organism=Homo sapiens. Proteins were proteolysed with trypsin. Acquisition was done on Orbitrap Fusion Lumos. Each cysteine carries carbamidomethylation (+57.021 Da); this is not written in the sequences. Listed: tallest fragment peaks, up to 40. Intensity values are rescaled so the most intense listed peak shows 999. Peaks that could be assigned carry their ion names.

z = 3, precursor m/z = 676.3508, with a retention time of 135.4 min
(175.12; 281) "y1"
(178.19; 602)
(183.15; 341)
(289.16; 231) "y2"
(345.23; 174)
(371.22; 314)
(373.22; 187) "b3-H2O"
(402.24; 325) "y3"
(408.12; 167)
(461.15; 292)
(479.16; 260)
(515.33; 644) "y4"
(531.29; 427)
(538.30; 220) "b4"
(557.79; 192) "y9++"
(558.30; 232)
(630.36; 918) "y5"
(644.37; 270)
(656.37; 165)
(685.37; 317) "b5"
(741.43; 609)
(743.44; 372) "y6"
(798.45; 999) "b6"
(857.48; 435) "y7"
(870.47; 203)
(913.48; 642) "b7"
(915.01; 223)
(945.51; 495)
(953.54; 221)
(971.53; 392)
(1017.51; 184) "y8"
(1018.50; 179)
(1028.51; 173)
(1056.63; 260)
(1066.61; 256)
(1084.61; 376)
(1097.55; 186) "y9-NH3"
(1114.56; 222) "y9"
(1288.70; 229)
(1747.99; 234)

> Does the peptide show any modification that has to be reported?
None.

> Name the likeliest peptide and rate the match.
#1 KYVFFLDPCNLDLINR: 99%
Probable co-eluting peptide: EAGFLRPVTIFGPIADVAR, 3+, precursor 677.04. Ions: y3 345.23, y5 531.29, y6 644.37, y7 741.43, y9 945.51, b9 971.53, b10 1084.61, b12 1288.70